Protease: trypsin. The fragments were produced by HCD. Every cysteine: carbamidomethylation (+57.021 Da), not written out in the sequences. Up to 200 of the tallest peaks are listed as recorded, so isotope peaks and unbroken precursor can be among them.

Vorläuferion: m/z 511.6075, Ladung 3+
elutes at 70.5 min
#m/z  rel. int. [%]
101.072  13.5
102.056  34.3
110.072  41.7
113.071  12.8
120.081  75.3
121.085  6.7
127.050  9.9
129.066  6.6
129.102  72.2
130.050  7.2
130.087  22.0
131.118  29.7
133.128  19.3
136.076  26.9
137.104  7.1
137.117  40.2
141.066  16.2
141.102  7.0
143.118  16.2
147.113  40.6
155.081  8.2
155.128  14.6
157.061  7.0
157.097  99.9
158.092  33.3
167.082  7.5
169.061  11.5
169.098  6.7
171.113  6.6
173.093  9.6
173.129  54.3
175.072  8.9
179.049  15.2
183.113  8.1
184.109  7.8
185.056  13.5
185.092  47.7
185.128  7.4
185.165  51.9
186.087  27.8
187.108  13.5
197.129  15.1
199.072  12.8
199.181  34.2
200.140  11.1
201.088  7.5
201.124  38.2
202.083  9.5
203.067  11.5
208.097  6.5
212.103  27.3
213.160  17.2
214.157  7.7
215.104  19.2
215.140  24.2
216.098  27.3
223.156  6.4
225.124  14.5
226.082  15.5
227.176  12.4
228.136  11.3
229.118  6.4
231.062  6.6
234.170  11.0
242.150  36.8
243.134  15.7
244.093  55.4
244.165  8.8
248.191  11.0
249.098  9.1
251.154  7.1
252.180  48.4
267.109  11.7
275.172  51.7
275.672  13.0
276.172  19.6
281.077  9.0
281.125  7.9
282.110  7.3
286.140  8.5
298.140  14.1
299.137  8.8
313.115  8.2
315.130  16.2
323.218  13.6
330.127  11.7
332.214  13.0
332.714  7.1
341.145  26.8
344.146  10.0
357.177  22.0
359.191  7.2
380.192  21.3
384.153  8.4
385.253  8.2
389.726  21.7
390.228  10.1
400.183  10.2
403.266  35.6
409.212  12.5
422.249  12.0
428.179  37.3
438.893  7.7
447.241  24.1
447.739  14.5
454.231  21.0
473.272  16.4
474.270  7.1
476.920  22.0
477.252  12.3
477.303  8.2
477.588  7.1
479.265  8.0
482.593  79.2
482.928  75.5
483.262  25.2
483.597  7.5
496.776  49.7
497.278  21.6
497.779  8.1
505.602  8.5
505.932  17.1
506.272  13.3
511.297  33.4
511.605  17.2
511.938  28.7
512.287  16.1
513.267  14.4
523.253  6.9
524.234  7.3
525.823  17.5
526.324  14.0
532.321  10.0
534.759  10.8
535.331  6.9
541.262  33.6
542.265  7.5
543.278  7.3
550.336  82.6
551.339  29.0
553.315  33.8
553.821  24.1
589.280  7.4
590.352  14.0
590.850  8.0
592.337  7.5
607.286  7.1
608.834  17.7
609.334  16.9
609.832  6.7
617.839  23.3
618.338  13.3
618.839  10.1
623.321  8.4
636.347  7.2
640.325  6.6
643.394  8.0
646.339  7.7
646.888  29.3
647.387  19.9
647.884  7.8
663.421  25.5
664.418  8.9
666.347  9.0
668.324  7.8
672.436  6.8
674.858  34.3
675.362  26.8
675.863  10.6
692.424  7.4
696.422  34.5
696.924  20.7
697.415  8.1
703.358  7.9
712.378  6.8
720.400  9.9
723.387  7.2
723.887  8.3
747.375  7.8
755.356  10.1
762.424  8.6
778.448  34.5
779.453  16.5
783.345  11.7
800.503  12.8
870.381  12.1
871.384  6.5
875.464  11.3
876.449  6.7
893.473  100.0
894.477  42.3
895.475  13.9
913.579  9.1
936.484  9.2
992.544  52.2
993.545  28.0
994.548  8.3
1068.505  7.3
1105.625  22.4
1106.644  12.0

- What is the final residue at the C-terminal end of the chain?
  Lysine (K)

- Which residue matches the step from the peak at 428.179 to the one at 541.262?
  The interval measures 113.083 and matches leucine or isoleucine (L/I), residue mass 113.084.

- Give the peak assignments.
  101.072 → internal GA-28
102.056 → imm(E)
120.081 → imm(F)
121.085 → imm(F) iso1
129.066 → internal GA
129.102 → y1-18
130.087 → y1-17
147.113 → y1
157.097 → a2
167.082 → b2-18
184.109 → internal PN-28
185.092 → b2
185.165 → internal LV-28
187.108 → internal VD-28
200.140 → y2-18
201.124 → y2-17
203.067 → internal DD-28
212.103 → internal PN
213.160 → internal LV
215.104 → internal VD
215.140 → internal EL-28
216.098 → internal NE-28
225.124 → internal EL-18
226.082 → internal NE-18
229.118 → internal DL
231.062 → internal DD
243.134 → internal EL
244.093 → internal NE
275.172 → y3
276.172 → internal FK
281.125 → b3-18
282.110 → b3-17
299.137 → b3
332.214 → y6^2
332.714 → y6^2 iso1
341.145 → internal PNE
344.146 → internal DDL
357.177 → internal NEL
385.253 → y4-18
389.726 → y7^2
390.228 → y7^2 iso1
400.183 → a4
403.266 → y4
428.179 → b4
447.241 → y8^2
447.739 → y8^2 iso1
454.231 → internal PNEL
482.593 → y13^3
482.928 → y13^3 iso1
483.262 → y13^3 iso2
483.597 → y13^3 iso3
496.776 → y9^2
497.278 → y9^2 iso1
497.779 → y9^2 iso2
505.602 → precursor-18^3
505.932 → precursor-17^3
511.605 → precursor^3
511.938 → precursor^3 iso1
513.267 → a5
523.253 → b5-18
524.234 → b5-17
541.262 → b5
542.265 → b5 iso1
550.336 → y5
551.339 → y5 iso1
553.315 → y10^2
553.821 → y10^2 iso1
608.834 → y11-18^2
609.334 → y11-18^2 iso1
609.832 → y11-18^2 iso2
617.839 → y11^2
618.338 → y11^2 iso1
618.839 → y11^2 iso2
640.325 → b6
663.421 → y6
666.347 → y12-17^2
668.324 → internal PNELVD
674.858 → y12^2
675.362 → y12^2 iso1
675.863 → y12^2 iso2
723.387 → y13^2
723.887 → y13^2 iso1
755.356 → b7
778.448 → y7
779.453 → y7 iso1
870.381 → b8
871.384 → b8 iso1
875.464 → y8-18
876.449 → y8-17
893.473 → y8
894.477 → y8 iso1
895.475 → y8 iso2
992.544 → y9
993.545 → y9 iso1
994.548 → y9 iso2
1105.625 → y10

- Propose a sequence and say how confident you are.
  * SPNELVDDLFKGAK (90%)